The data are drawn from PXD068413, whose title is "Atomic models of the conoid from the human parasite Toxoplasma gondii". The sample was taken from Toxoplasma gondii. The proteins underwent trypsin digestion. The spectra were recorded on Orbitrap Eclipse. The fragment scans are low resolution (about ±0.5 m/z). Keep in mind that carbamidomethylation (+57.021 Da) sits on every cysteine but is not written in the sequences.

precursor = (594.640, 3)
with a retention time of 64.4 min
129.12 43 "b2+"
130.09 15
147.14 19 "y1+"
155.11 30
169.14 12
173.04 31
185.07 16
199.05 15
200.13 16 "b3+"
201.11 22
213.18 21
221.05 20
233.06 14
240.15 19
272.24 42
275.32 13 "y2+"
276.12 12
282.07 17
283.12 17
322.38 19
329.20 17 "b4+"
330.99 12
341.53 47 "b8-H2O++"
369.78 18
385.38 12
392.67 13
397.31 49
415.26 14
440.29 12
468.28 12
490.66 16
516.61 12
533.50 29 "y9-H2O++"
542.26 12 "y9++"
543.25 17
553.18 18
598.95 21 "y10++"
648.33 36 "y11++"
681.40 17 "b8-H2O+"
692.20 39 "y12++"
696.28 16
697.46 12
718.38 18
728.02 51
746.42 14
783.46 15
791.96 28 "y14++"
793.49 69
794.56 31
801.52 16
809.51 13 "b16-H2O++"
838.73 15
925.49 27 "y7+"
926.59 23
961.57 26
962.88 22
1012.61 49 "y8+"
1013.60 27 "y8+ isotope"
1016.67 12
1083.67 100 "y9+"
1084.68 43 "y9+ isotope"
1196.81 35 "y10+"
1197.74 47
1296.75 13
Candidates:
1) GAAEASVLASSWDYVKK [0.99]
PTMs: none; Monoisotopic mass: 1780.8996 Da; Share of listed intensity explained: 41%; Backbone bonds with an ion: 11 of 16; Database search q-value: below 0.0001; Protein match: Mitochondrial pyruvate carrier (TGME49_235880, A0A125YT77); Species: Toxoplasma gondii; Precursor neutral mass: 1780.898 Da